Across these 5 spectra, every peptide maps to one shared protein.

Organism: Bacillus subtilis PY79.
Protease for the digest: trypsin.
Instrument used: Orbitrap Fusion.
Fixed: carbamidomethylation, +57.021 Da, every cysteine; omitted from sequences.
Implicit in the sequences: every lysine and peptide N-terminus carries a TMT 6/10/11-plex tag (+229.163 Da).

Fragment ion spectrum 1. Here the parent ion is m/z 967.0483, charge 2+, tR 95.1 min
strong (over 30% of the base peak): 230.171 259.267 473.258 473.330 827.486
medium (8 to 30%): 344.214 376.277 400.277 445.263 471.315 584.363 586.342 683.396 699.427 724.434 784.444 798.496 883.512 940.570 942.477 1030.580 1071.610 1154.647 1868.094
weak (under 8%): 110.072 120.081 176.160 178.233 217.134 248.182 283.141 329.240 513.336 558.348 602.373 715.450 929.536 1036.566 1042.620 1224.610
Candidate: NEILQLMM(ox)IEPK (95%)
Matched peaks: 473.330 [y2], 230.171 [cleaved tag], 473.258 [b2], 827.486 [b5], 586.342 [b3], 699.427 [b4], 376.277 [y1], 940.570 [b6], 1071.610 [b7], 798.496 [y5-CH4SO], 445.263 [a2], 344.214 [b1], 1154.647 [b8-CH4SO], 584.363 [y3-H2O], 929.536 [y6-CH4SO], 558.348 [a3], 602.373 [y3], 1042.620 [y7-CH4SO]
Likely interfering peptide: VAAPDTVFPFSQAESVWLPNHK/3 at m/z 966.86, with 400.277 [b2], 471.315 [b3], 513.336 [y2], 683.396 [b5], 724.434 [y4], 784.444 [b6], 883.512 [b7], 1030.580 [b8]

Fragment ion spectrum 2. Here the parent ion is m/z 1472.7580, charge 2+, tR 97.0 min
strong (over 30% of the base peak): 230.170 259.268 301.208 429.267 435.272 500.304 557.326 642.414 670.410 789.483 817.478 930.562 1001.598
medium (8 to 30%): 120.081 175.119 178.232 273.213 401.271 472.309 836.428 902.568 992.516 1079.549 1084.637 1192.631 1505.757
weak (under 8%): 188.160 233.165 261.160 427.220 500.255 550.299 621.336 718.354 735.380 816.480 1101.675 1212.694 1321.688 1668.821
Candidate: AQAGLFLAM(ox)QYPSEISGVTNADFLR (99%)
Matched peaks: 817.478 [b6], 670.410 [b5], 557.326 [b4], 435.272 [y3], 429.267 [b2], 930.562 [b7], 642.414 [a5], 230.170 [cleaved tag], 1001.598 [b8], 301.208 [b1], 500.304 [b3], 789.483 [a6], 1505.757 [y14], 175.119 [y1], 273.213 [a1], 472.309 [a3], 1079.549 [y10], 1084.637 [b9-CH4SO], 401.271 [a2], 1192.631 [y11], 902.568 [a7], 120.081 [imm. F], 992.516 [y9], 836.428 [y7], 735.380 [y6], 1212.694 [b10-CH4SO], 233.165 [LF-CO internal], 621.336 [y5], 1668.821 [y15], 718.354 [y6-NH3], 261.160 [LF internal], 550.299 [y4], 427.220 [PSEI internal], 1321.688 [y12]

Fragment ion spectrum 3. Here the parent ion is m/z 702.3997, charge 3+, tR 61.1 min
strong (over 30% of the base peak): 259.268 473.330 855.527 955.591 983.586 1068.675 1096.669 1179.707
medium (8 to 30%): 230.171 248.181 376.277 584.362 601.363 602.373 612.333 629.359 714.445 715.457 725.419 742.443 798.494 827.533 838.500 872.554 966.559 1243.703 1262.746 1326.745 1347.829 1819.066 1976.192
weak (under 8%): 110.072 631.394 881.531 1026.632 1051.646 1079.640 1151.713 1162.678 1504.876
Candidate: RNEILQLM(ox)M(ox)IEPK (99%)
Matched peaks: 983.586 [b6], 473.330 [y2], 1096.669 [b7], 1179.707 [b8-CH4SO], 955.591 [a6], 855.527 [b5], 1068.675 [a7], 629.359 [b3], 1243.703 [b8], 376.277 [y1], 230.171 [cleaved tag], 742.443 [b4], 827.533 [a5], 602.373 [y3], 584.362 [y3-H2O], 1326.745 [b9-CH4SO], 725.419 [b4-NH3], 798.494 [y5-CH4SO], 715.457 [y4], 601.363 [a3], 966.559 [b6-NH3], 714.445 [a4], 612.333 [b3-NH3], 838.500 [b5-NH3], 1079.640 [b7-NH3]

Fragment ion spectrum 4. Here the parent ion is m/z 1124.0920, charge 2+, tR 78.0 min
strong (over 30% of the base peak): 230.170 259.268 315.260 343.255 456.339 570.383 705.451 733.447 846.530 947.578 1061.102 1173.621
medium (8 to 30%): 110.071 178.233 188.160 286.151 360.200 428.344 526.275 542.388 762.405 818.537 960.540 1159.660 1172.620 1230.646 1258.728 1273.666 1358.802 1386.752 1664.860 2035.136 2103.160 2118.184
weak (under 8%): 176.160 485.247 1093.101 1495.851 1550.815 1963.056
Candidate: LLNYITPDVVHVM(ox)M(ox)QGR (99%)
Matched peaks: 230.170 [cleaved tag], 570.383 [b3], 343.255 [b1], 733.447 [b4], 456.339 [b2], 846.530 [b5], 705.451 [a4], 947.578 [b6], 315.260 [a1], 1159.660 [b8], 110.071 [imm. H], 818.537 [a5], 542.388 [a3], 1258.728 [b9], 428.344 [a2], 360.200 [y3]

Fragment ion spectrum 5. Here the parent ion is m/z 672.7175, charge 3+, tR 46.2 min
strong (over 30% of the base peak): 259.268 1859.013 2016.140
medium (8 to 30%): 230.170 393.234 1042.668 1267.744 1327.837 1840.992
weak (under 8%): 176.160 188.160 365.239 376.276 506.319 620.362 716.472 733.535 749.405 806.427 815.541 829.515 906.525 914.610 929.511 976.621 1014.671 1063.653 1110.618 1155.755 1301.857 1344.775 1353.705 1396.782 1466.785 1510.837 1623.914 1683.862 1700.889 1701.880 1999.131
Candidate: YLNEGFSGGEKK (99%)
Matched peaks: 2016.140 [prec], 230.170 [cleaved tag], 393.234 [b1], 1267.744 [y8], 1063.653 [y6], 376.276 [y1], 1510.837 [y10], 976.621 [y5], 620.362 [b3], 365.239 [a1], 1623.914 [y11], 506.319 [b2], 733.535 [y2], 806.427 [b5], 749.405 [b4], 1396.782 [y9]

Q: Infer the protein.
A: Vegetative protein 296 (sufC, P80866).

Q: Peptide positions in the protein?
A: AQAGLFLAMQYPSEISGVTNADFLR (80-104), YLNEGFSGGEKK (143-154), RNEILQLMMIEPK (155-167), NEILQLMMIEPK (156-167), LLNYITPDVVHVMMQGR (209-225).

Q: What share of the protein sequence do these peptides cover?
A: Sequence coverage: 67/261 residues, 26%.